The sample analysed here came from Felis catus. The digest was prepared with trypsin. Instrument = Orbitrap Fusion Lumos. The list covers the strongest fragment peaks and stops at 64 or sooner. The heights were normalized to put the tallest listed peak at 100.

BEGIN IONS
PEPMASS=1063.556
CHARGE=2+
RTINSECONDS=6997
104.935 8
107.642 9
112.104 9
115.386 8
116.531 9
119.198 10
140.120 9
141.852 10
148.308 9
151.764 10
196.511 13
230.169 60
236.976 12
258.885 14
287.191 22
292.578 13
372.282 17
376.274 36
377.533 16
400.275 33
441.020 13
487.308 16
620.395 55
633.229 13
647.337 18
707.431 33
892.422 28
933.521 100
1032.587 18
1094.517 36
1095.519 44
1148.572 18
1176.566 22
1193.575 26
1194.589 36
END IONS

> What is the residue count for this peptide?
15 residues in total.

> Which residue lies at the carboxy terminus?
Lysine [K].

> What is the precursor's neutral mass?
Take the m/z, subtract 1.00728, multiply what remains by 2, and you get 2125.097 Da.

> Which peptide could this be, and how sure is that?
{"(+229.16)-GISC(+57.02)MNTTVPESPFK(+229.16)": "99%"}

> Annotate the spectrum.
m/z 376.274: y_1
m/z 620.395: y_3
m/z 707.431: y_4
m/z 933.521: y_6
m/z 1032.587: y_7
m/z 287.191: b_1
m/z 400.275: b_2
m/z 487.308: b_3
m/z 647.337: b_4
m/z 892.422: b_6
m/z 1094.517: b_8
m/z 1193.575: b_9
m/z 1176.566: b_9-NH3
m/z 372.282: a_2
m/z 230.169: whole tag
m/z 1095.519: b_8 13C